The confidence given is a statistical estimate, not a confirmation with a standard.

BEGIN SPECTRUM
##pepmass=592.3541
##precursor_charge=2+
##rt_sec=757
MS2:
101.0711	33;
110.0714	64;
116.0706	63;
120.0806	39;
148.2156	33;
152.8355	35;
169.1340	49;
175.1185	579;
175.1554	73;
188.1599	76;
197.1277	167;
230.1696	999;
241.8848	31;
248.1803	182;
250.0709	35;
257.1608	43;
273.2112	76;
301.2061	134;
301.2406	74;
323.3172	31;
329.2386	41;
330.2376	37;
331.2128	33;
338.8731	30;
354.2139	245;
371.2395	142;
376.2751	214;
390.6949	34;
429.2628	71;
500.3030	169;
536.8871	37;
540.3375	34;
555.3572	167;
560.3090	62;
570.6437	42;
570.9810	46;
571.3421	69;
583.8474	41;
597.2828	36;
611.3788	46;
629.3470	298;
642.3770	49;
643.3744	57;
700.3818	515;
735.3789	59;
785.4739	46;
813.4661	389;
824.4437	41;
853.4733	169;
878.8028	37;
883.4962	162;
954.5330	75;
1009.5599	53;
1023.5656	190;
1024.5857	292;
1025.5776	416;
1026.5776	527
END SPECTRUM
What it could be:
* [+229.1629]-AQAEAIPVR (99%)
Mods: a TMT 6/10/11-plex tag on the N-terminus; Molecular formula: C49[13C]4H91N14[15N]O15; Monoisotopic mass: 1182.6924 Da; Mass error: +1.1 ppm; Intensity explained: 52%; Cleavages seen: 7 of 8; Stretches of unproven order: P7-V8
Interpreted peaks:
Q immonium	101.0711
y1	175.1185
tag ion	230.1696
y2-17	257.1608
a1	273.2112
b1	301.2061
y3-17	354.2139
y3	371.2395
b2	429.2628
b3	500.3030
y5	555.3572
b4	629.3470
b5	700.3818
a6	785.4739
b6	813.4661
y8	883.4962

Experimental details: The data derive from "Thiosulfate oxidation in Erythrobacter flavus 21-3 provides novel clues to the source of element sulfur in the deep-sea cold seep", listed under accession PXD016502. Sample from Qipengyuania flava. Recorded for this sample: strain: 21-3; genome: CP032228; material: cells; genotype: wild type; medium: 2216E marine broth in artificial seawater. Proteins were digested with trypsin. Recorded with HCD fragmentation (instrument: Q Exactive Plus).